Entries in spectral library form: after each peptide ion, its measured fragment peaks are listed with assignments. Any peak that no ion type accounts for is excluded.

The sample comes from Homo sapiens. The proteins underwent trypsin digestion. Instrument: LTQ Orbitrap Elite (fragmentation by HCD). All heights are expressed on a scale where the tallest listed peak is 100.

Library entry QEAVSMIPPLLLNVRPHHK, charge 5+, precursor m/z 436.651
-----
662.406:100 <y11^2>
129.103:94 <y1-H2O>
147.113:91 <y1>
130.087:81 <y1-NH3>
613.882:73 <y10^2>
284.173:43 <y2>
324.229:42 <int(PLL)>
557.338:42 <y9^2>
266.162:40 <y2-H2O>
497.235:39 <b5-H2O>
444.255:38 <y7^2>
258.110:37 <b2>
887.500:36 <y7>
628.275:32 <b6-H2O>
500.799:31 <y8^2>
1113.665:31 <y9>
329.146:31 <b3>
421.284:27 <int(IPPL)>
308.198:27 <int(IPP)>
-----
Conf.: firm

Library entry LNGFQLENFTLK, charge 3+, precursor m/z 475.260
-----
120.081:100 <F immonium>
147.113:46 <y1>
285.157:42 <b3>
361.245:37 <y3>
622.358:36 <y5>
260.198:35 <y2>
228.135:33 <b2>
751.400:30 <y6>
129.103:29 <y1-H2O>
345.157:26 <int(NFT-H2O)>
130.087:23 <y1-NH3>
404.230:22 <a4>
262.120:22 <int(NF)>
319.141:22 <int(NGF)>
177.103:21 <int(GF-CO)>
508.314:18 <y4>
187.145:17 <int(TL-CO)>
197.129:17 <int(TL-H2O)>
733.389:15 <y6-H2O>
432.225:13 <b4>
172.072:13 <int(NG)>
234.124:12 <int(NF-CO)>
267.146:11 <b3-H2O>
205.098:11 <int(GF)>
211.108:11 <b2-NH3>
215.140:10 <int(TL)>
560.283:10 <b5>
244.094:10 <int(EN)>
363.168:10 <int(NFT)>
-----
Conf.: firm